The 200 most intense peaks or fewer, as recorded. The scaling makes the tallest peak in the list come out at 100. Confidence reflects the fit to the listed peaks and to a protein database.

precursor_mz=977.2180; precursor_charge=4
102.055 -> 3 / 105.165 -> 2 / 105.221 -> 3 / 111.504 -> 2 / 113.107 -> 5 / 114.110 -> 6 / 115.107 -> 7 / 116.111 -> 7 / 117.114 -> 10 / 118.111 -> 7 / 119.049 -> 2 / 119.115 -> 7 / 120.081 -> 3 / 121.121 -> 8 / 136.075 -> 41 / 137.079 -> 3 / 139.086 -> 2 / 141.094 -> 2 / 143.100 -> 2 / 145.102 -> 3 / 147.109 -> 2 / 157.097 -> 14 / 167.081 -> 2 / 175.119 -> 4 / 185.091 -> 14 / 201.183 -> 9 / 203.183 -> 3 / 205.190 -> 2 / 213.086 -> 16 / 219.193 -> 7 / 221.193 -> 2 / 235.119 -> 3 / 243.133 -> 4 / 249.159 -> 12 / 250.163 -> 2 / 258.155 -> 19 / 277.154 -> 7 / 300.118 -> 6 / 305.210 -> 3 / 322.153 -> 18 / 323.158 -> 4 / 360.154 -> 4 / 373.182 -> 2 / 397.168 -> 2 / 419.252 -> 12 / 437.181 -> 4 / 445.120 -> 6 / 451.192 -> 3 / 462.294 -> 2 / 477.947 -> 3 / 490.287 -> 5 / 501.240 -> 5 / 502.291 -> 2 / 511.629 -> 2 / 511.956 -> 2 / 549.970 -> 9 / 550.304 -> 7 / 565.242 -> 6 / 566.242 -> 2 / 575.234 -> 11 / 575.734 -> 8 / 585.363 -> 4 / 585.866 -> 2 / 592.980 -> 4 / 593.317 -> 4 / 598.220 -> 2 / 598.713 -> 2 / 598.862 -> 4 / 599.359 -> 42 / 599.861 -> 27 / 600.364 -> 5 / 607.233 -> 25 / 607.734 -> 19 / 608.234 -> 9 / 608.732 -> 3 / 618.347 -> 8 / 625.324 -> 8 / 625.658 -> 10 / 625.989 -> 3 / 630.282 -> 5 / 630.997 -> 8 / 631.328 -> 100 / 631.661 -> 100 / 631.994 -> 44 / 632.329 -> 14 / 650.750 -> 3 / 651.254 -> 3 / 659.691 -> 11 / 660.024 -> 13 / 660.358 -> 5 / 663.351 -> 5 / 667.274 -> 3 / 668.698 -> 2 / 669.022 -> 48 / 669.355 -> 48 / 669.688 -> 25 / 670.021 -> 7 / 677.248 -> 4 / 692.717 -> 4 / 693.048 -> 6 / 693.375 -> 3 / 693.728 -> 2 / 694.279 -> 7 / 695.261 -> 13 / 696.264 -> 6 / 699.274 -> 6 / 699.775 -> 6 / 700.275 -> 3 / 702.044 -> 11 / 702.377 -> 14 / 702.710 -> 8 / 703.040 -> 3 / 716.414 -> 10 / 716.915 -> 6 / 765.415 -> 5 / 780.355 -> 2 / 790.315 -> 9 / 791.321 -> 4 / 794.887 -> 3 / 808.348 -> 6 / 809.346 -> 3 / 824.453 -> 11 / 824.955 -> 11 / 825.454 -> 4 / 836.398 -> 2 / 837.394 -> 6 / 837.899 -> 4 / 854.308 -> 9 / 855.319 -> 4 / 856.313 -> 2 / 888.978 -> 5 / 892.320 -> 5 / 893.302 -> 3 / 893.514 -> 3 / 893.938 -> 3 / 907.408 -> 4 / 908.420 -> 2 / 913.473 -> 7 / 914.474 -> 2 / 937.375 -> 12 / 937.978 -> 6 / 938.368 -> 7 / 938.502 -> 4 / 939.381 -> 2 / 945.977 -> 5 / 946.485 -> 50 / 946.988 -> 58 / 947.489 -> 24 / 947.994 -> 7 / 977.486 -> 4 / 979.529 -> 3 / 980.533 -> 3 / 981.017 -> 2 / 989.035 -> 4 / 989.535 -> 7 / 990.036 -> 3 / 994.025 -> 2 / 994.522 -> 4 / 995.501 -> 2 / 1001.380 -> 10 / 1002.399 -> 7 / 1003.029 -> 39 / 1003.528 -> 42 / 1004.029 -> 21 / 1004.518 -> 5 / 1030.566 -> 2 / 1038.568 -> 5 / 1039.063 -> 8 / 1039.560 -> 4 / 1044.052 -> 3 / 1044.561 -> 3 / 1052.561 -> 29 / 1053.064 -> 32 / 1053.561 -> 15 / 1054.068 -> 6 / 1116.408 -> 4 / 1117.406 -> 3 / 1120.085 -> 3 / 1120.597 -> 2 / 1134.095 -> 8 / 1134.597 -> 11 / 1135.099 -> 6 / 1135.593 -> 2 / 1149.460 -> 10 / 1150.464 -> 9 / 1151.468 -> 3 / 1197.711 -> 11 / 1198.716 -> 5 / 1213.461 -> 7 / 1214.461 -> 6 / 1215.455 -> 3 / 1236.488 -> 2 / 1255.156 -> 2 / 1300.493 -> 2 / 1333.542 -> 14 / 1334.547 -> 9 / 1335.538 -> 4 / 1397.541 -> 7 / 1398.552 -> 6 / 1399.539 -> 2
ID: (itraq8)-NAQFK(itraq8)PHTDEDLVYLEPSPDFC(cam)EQDM(ox)R
Match confidence: very strong, 99%
Mass error: -1.8 ppm
Explained intensity: 86%
Backbone bonds with an ion: 24 of 26
Source protein: Protein Wnt-4 (Wnt4, Q9QXQ5)
Position in protein: 259-285
Annotated peaks: immonium E (102.055); reporter ion (113.107); reporter ion (114.110); reporter ion (115.107); reporter ion (116.111); reporter ion (117.114); reporter ion (118.111); reporter ion (119.115); reporter ion (121.121); immonium Y (136.075); immonium Y isotope (137.079); internal PS-28 (157.097); internal PS-18 (167.081); y1 (175.119); internal PS (185.091); internal PD (213.086); internal PH (235.119); internal LE (243.133); internal YL-28 (249.159); internal YL-28 isotope (250.163); y2-64 (258.155); internal YL (277.154); internal SPD (300.118); cleaved tag (305.210); y2 (322.153); y2 isotope (323.158); internal PDF (360.154); y3-64 (373.182); internal PSPD (397.168); b1 (419.252); y3 (437.181); internal PHTD (451.192); a2 (462.294); b7^3 (477.947); b2 (490.287); y4-64 (501.240); b8^3 (511.629); b8^3 isotope (511.956); b9^3 (549.970); b9^3 isotope (550.304); y4 (565.242); y4 isotope (566.242); y9-64^2 (575.234); y9-64^2 isotope (575.734); b10^3 (592.980); b10^3 isotope (593.317); y9-18^2 (598.220); y9-17^2 (598.713); b5^2 (599.359); b5^2 isotope (599.861); b5^2 2nd isotope (600.364); y9^2 (607.233); y9^2 isotope (607.734); y9^2 2nd isotope (608.234); y9^2 3rd isotope (608.732); b3 (618.347); y5-64 (630.282); b11^3 (631.328); b11^3 isotope (631.661); b11^3 2nd isotope (631.994); b11^3 3rd isotope (632.329); y10^2 (650.750); y10^2 isotope (651.254); y11-64^2 (667.274); b12^3 (669.022); b12^3 isotope (669.355); b12^3 2nd isotope (669.688); b12^3 3rd isotope (670.021); y5-17 (677.248); y5 (694.279); internal PHTDED (695.261); internal PHTDED isotope (696.264); y11^2 (699.274); y11^2 isotope (699.775); y11^2 2nd isotope (700.275); b13^3 (702.044); b13^3 isotope (702.377); b13^3 2nd isotope (702.710); b13^3 3rd isotope (703.040); b7^2 (716.414); b7^2 isotope (716.915); b4 (765.415); y6-64 (790.315); y6-64 isotope (791.321); b9^2 (824.453); b9^2 isotope (824.955); b9^2 2nd isotope (825.454); y6 (854.308); y6 isotope (855.319); y6 2nd isotope (856.313); b10^2 (888.978); y7-64 (937.375); b11-17^2 (937.978); y7-64 isotope (938.368); y7-64 2nd isotope (939.381); b11^2 (946.485); b11^2 isotope (946.988); b11^2 2nd isotope (947.489); b11^2 3rd isotope (947.994); b12-18^2 (994.025); b12-17^2 (994.522); y7 (1001.380); y7 isotope (1002.399); b12^2 (1003.029); b12^2 isotope (1003.528); b12^2 2nd isotope (1004.029); b12^2 3rd isotope (1004.518); b13-17^2 (1044.052); b13-17^2 isotope (1044.561); b13^2 (1052.561); b13^2 isotope (1053.064); b13^2 2nd isotope (1053.561); b13^2 3rd isotope (1054.068); y8 (1116.408); y8 isotope (1117.406); b14^2 (1134.095); b14^2 isotope (1134.597); b14^2 2nd isotope (1135.099); b14^2 3rd isotope (1135.593); y9-64 (1149.460); y9-64 isotope (1150.464); y9-64 2nd isotope (1151.468); b5 (1197.711); b5 isotope (1198.716); y9 (1213.461); y9 isotope (1214.461); y9 2nd isotope (1215.455); y10-64 (1236.488); b16^2 (1255.156); y10 (1300.493); y11-64 (1333.542); y11-64 isotope (1334.547); y11-64 2nd isotope (1335.538); y11 (1397.541); y11 isotope (1398.552); y11 2nd isotope (1399.539)

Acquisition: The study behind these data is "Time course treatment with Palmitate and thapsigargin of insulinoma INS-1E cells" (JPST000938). Sample organism: Rattus rattus. Experimental condition: material: INS-1E insulinoma cells; strain: INS-1E. The enzyme used for digestion was trypsin. The measurements used LTQ Orbitrap Velos as the mass spectrometer and HCD for fragmentation.